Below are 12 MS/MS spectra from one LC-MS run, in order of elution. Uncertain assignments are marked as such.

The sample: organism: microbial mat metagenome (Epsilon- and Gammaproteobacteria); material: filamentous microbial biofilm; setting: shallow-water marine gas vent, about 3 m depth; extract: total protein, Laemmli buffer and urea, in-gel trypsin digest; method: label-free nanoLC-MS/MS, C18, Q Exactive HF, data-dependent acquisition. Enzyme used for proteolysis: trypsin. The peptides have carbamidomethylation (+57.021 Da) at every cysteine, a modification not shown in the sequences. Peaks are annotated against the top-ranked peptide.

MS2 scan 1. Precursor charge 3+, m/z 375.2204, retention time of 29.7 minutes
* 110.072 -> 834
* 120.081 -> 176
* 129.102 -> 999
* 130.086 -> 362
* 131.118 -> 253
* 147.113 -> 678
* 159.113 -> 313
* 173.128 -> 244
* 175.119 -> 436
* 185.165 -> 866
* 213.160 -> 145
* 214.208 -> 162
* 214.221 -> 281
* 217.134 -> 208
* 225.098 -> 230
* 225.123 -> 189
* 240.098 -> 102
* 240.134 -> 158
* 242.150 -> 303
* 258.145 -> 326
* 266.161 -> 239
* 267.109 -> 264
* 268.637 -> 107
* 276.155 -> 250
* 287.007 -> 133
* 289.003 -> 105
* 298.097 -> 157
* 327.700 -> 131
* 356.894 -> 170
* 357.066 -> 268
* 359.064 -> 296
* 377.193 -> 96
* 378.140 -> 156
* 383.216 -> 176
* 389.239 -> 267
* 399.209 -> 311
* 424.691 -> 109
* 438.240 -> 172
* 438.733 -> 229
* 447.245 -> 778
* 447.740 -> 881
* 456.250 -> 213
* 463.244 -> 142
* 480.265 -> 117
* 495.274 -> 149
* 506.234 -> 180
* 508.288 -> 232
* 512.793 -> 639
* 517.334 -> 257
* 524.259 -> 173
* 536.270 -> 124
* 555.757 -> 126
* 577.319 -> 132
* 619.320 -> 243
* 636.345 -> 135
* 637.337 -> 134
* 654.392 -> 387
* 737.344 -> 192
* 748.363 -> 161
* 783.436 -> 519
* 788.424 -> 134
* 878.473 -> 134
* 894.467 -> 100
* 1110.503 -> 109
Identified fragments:
immonium H: 110.072
y1-H2O: 129.102
y1-NH3: 130.086
y1: 147.113
a2: 185.165
b2: 213.160
internal LQ: 242.150
y2-H2O: 258.145
internal HK: 266.161
internal EH: 267.109
y2: 276.155
y5 2+: 327.700
y6-H2O 2+: 383.216
y3: 389.239
y7-H2O 2+: 447.245
y7-NH3 2+: 447.740
y7 2+: 456.250
b8-H2O 2+: 480.265
internal EHKI: 508.288
y8 2+: 512.793
y4: 517.334
y5: 654.392
y6: 783.436
y7-NH3: 894.467
Putative peptide: VLQEHKIEK
P(correct): 99%
Modifications: none | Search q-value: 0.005 | Order not fixed by the main ion series: none

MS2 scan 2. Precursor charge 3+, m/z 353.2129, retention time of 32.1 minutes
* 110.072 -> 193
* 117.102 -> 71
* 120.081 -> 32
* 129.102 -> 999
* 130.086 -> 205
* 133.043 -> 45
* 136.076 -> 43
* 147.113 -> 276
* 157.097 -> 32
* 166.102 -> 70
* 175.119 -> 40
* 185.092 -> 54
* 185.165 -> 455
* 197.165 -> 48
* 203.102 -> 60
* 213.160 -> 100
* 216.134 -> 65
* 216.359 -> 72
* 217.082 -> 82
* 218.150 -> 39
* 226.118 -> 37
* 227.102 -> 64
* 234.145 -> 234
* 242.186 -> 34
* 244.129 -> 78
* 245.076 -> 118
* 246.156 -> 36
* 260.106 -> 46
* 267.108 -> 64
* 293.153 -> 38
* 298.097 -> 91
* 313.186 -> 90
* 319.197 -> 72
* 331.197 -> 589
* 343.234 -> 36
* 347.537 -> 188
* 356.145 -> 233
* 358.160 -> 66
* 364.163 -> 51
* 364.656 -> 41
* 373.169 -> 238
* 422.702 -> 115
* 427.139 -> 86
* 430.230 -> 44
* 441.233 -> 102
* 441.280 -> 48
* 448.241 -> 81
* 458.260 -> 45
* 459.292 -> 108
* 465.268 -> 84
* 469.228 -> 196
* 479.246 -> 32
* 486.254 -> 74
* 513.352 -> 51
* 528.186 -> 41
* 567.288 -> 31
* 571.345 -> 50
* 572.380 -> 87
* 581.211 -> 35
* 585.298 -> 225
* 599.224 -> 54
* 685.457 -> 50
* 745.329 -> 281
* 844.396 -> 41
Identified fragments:
y1-H2O: 129.102
y1-NH3: 130.086
y1: 147.113
a2: 216.134
b2-H2O: 226.118
b2-NH3: 227.102
y2-H2O: 242.186
b2: 244.129
internal IQA: 313.186
y6 2+: 343.234
p-NH3 3+: 347.537
b3-NH3: 356.145
internal DEL: 358.160
b3: 373.169
y4-H2O: 441.280
a4: 458.260
y4: 459.292
y8 2+: 465.268
b4-NH3: 469.228
b4: 486.254
y5: 572.380
y6: 685.457
Putative peptide: KDELIQALK
P(correct): 95%
Modifications: none | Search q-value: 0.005 | Order not fixed by the main ion series: Q6-L8

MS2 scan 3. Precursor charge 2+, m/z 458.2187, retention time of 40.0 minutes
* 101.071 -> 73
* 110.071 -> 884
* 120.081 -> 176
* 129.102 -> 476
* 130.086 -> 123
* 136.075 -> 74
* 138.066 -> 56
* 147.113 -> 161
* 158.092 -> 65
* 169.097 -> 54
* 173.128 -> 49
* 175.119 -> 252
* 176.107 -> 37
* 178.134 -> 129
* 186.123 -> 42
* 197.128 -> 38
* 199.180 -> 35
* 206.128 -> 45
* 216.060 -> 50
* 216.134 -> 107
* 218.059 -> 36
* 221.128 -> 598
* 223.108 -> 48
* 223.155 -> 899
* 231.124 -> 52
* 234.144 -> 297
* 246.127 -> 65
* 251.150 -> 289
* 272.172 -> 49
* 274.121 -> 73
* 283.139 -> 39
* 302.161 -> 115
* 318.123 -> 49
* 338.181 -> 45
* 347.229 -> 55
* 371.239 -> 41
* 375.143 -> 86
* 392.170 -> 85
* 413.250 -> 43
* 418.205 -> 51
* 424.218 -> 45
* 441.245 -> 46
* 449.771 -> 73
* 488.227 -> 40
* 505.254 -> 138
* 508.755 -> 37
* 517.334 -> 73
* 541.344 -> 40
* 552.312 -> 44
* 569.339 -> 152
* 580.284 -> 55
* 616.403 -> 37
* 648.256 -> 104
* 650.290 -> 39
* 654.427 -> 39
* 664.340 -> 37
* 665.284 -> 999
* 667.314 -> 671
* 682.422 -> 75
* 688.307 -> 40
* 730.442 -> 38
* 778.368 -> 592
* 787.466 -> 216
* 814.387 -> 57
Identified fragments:
immonium H: 110.071
y1-NH3: 158.092
y1: 175.119
internal GC: 218.059
a2: 223.155
internal IC-CO: 246.127
b2: 251.150
internal IC: 274.121
y2-NH3: 318.123
y3-NH3: 375.143
y3: 392.170
y4-NH3: 488.227
y4: 505.254
y5-NH3: 648.256
y5: 665.284
y6: 778.368
Putative peptide: HICIGCR
P(correct): 45%
Competing matches: HLCIGCR (45%)
Further peaks fit a co-eluting peptide: KGNVGLISK, charge 2, m/z 458.28; its peaks: y1 147.113, b2 186.123, y2 234.144, y3 347.229, y5 517.334, b6 569.339, y6 616.403, b7 682.422, y7 730.442, y8 787.466

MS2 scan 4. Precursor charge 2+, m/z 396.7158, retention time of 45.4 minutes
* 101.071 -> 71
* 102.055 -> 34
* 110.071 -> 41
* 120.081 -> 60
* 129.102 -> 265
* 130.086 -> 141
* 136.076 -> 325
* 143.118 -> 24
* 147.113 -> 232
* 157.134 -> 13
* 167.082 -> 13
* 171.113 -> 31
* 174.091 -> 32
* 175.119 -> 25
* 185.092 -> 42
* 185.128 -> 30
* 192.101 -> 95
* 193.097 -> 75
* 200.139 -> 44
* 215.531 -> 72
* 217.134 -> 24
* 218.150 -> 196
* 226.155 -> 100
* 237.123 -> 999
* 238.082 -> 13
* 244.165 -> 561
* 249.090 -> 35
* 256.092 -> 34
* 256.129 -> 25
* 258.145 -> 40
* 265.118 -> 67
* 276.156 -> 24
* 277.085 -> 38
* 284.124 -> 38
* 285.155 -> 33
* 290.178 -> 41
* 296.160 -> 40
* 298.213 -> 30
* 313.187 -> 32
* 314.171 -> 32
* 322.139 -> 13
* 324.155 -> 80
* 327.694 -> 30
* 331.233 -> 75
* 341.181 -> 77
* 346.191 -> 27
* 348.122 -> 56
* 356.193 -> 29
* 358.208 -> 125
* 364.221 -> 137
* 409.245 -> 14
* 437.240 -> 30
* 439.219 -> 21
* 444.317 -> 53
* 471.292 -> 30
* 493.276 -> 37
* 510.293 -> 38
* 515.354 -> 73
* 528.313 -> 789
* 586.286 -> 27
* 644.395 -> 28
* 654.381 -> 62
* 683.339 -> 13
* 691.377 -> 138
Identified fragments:
y1-H2O: 129.102
y1-NH3: 130.086
immonium Y: 136.076
internal GL-CO: 143.118
y1: 147.113
internal GL: 171.113
y2-H2O: 226.155
a2: 237.123
y2: 244.165
b2: 265.118
internal GLN: 285.155
b3: 322.139
y3-NH3: 341.181
y6 2+: 346.191
y3: 358.208
y4: 471.292
y5: 528.313
y6: 691.377
Putative peptide: TYGLNPK
P(correct): 95%
Modifications: none | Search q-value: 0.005 | Order not fixed by the main ion series: none

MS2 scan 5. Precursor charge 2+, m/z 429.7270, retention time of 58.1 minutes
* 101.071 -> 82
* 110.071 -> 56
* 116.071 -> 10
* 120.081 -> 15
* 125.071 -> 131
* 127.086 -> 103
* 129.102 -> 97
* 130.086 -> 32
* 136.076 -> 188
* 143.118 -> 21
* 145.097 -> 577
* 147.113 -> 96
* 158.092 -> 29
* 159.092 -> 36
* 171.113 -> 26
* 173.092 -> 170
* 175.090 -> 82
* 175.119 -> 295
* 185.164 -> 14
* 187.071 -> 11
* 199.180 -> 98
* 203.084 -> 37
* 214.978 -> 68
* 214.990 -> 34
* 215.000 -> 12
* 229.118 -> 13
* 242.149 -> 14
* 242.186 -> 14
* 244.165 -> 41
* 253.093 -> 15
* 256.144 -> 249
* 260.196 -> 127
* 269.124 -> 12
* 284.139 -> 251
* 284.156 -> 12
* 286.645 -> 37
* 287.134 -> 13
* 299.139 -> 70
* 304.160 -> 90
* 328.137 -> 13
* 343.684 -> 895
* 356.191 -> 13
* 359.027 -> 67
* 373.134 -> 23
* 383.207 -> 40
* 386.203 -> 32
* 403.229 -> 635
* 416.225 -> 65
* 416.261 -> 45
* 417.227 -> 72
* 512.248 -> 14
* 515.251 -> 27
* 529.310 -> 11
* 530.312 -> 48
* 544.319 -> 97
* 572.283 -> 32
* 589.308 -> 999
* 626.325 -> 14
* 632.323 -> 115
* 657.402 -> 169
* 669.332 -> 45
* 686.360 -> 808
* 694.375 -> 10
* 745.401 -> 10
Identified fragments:
a2: 145.097
y1-NH3: 158.092
immonium W: 159.092
b2: 173.092
y1: 175.119
internal VE: 229.118
a3: 242.149
internal PW-CO: 256.144
internal PW: 284.139
y4-NH3 2+: 286.645
y2-NH3: 287.134
y2: 304.160
y5 2+: 343.684
internal PWV: 383.207
y3-NH3: 386.203
y3: 403.229
internal PWVE: 512.248
y4-NH3: 572.283
y4: 589.308
y5-NH3: 669.332
y5: 686.360
Putative peptide: TAPWVER
P(correct): 90%
Modifications: none | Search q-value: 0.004 | Order not fixed by the main ion series: T1-A2

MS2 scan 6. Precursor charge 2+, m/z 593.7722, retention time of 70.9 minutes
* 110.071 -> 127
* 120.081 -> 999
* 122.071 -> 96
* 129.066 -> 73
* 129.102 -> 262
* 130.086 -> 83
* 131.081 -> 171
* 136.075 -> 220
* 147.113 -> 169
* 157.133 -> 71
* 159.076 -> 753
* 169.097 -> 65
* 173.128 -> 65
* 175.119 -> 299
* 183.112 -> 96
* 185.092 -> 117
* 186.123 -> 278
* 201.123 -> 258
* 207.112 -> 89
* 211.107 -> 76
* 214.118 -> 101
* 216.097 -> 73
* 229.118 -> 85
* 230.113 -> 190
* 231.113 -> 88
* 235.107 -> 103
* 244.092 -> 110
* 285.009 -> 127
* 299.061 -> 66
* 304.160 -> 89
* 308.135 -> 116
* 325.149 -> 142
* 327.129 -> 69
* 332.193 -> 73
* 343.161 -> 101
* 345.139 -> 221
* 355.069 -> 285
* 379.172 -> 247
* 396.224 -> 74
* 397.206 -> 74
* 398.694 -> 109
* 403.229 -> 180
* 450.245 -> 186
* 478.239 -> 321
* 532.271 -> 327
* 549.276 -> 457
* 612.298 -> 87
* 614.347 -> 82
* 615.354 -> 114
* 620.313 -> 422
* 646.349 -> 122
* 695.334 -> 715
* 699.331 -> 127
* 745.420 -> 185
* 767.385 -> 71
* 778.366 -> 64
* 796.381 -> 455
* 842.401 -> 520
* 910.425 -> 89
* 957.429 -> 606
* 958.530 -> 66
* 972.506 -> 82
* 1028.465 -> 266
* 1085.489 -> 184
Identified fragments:
immonium F: 120.081
a2: 131.081
b2: 159.076
y1: 175.119
b3: 230.113
internal GAD: 244.092
b4-H2O: 327.129
b4: 345.139
y5: 695.334
y6: 842.401
y7: 957.429
y8: 1028.465
y9: 1085.489
Putative peptide: TGADFFNCVR
P(correct): 75%

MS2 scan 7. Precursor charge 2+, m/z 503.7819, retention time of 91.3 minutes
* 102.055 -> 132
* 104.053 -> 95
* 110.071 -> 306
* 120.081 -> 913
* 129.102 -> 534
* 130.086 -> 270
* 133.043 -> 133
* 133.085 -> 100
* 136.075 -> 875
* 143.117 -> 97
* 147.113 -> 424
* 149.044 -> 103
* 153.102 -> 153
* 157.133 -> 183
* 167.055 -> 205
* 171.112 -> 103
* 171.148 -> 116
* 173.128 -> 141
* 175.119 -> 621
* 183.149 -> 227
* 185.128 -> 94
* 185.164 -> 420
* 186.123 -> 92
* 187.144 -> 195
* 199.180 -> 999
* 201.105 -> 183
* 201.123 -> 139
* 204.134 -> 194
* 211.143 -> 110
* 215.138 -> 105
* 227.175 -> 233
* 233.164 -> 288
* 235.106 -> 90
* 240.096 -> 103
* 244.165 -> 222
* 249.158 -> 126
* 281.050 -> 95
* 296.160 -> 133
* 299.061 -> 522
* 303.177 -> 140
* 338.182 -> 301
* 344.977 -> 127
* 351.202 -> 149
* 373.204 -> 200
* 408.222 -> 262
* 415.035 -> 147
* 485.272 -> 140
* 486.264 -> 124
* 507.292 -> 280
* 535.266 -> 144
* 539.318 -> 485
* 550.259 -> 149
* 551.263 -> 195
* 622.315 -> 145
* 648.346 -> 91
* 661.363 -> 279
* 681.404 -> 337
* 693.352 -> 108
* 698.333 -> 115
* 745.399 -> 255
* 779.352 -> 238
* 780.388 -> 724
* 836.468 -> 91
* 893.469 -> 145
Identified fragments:
immonium F: 120.081
y1-H2O: 129.102
y1-NH3: 130.086
y1: 147.113
y2-H2O: 186.123
a2: 199.180
y2: 204.134
b2: 227.175
y3: 351.202
y4: 408.222
y5: 507.292
y6: 622.315
y7: 693.352
y8: 780.388
y9: 893.469
Putative peptide: LLSADVGFGK
P(correct): 99%
Modifications: none | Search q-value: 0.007 | Order not fixed by the main ion series: none

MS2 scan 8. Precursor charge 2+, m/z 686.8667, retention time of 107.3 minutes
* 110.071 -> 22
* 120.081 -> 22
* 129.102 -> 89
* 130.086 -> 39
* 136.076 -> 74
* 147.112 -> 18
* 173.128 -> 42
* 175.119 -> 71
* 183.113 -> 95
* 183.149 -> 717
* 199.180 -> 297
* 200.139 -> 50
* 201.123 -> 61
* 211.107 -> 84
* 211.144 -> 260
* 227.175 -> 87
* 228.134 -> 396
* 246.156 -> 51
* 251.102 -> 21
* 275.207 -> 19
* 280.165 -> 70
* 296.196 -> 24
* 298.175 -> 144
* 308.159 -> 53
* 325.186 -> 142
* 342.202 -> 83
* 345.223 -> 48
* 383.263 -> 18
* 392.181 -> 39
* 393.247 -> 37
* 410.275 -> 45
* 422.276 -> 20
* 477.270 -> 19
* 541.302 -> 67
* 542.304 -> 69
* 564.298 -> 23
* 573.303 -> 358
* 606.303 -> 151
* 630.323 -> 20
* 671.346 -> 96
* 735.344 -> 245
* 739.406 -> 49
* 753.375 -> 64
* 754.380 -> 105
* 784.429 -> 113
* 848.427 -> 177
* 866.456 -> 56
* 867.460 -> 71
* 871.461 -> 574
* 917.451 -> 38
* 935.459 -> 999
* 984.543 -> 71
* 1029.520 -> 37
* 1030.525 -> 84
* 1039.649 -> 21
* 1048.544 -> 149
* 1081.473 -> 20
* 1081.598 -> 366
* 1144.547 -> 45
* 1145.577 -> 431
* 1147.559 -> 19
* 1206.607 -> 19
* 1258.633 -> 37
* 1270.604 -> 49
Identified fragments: no assignments
Putative peptide: none found

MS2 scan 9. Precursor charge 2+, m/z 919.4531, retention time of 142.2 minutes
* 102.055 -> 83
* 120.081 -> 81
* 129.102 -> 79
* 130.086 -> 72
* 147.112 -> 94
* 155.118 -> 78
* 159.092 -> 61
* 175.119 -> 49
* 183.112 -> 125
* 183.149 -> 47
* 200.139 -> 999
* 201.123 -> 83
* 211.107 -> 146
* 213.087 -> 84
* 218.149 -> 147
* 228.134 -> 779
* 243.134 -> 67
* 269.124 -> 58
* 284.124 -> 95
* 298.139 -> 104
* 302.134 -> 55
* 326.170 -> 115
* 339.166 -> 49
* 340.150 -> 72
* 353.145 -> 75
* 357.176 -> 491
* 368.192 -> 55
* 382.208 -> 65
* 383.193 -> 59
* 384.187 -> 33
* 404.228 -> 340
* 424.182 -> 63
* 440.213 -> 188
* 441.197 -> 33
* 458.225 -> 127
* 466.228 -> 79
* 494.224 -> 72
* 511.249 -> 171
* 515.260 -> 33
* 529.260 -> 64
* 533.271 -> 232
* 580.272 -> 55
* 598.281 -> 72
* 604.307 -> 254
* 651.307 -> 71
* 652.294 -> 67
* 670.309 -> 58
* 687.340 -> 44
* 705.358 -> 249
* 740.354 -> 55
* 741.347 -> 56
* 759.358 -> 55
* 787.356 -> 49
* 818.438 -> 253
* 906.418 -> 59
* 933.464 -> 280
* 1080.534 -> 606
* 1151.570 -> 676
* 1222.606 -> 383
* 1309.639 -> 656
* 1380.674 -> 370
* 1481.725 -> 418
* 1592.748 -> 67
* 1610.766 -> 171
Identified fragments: no assignments
Putative peptide: not identified

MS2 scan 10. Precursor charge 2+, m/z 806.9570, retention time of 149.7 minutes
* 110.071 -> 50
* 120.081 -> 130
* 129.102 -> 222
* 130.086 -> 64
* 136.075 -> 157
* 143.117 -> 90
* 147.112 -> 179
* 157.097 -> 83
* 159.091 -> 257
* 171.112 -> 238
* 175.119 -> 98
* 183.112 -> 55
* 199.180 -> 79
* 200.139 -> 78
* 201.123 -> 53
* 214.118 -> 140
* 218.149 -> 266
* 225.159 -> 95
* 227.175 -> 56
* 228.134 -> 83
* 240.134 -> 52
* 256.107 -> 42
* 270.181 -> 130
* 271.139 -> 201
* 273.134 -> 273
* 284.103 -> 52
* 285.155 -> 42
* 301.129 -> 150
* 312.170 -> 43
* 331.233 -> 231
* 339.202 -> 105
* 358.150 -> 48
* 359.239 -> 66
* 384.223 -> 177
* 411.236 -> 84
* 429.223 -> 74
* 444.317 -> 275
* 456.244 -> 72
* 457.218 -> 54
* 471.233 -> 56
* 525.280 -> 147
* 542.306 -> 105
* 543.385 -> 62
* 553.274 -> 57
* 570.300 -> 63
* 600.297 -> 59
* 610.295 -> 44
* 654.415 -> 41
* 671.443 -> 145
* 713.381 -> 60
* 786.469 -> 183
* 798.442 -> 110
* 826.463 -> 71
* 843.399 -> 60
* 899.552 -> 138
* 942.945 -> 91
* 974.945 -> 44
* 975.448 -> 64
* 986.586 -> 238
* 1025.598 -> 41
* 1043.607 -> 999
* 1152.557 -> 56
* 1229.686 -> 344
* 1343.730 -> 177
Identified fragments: no assignments
Putative peptide: unknown

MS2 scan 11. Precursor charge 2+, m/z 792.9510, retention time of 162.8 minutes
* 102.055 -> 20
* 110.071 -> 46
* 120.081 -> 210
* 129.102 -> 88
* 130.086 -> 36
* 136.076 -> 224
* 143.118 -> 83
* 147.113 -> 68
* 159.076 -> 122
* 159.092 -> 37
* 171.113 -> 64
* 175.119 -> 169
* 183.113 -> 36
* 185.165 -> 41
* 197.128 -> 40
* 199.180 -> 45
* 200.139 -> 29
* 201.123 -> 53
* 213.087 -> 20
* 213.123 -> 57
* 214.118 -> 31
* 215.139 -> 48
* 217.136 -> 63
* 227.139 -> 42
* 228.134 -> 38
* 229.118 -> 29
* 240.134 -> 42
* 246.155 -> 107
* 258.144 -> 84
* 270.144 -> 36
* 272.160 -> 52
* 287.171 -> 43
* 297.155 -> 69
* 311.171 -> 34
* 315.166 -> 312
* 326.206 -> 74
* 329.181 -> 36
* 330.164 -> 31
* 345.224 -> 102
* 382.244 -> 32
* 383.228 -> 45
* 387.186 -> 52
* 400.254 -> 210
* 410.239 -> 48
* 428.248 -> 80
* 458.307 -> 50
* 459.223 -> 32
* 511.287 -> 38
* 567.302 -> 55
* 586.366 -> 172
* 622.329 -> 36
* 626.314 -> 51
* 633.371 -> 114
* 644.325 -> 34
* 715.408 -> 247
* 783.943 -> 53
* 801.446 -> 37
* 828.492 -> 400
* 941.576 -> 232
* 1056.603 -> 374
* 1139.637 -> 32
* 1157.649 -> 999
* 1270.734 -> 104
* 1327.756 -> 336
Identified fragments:
immonium E: 102.055
y1: 175.119
internal IS-H2O: 183.113
internal IS: 201.123
a3: 287.171
b3-H2O: 297.155
b3: 315.166
internal EIS: 330.164
internal GEIS: 387.186
a4: 400.254
b4-H2O: 410.239
b4: 428.248
b6-H2O: 626.314
b6: 644.325
y7: 715.408
p-H2O 2+: 783.943
y8: 828.492
y9: 941.576
y11-H2O: 1139.637
y11: 1157.649
y12: 1270.734
Putative peptide: KGEISELLVGSPSIR
P(correct): 85%
Competing matches: KEGISELLVGSPSIR (5%)
Modifications: none | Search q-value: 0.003 | Order not fixed by the main ion series: K1-E3, S5-E6, V9-I14

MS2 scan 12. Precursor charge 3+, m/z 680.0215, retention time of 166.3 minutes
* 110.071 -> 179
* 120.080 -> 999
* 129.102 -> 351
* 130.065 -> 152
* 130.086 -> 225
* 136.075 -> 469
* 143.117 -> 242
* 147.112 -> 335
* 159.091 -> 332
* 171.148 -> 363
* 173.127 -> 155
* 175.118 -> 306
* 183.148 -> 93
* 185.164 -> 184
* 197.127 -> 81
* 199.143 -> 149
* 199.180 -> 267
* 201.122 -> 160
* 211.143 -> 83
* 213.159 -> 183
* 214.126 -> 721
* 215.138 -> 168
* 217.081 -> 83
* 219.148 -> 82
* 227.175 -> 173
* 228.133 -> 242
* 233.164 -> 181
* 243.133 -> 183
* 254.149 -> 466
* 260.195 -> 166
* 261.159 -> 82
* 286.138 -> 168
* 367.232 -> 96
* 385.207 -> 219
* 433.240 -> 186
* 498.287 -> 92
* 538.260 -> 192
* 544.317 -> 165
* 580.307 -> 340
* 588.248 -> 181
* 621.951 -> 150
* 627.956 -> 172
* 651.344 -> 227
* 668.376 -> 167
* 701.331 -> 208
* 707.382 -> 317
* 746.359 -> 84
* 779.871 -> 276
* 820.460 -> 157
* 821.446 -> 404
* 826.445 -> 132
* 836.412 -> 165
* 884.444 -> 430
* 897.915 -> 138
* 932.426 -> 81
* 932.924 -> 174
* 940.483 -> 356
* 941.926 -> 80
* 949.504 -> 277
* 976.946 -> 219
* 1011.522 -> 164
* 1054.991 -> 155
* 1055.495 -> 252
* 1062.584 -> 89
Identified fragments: no assignments
Putative peptide: unknown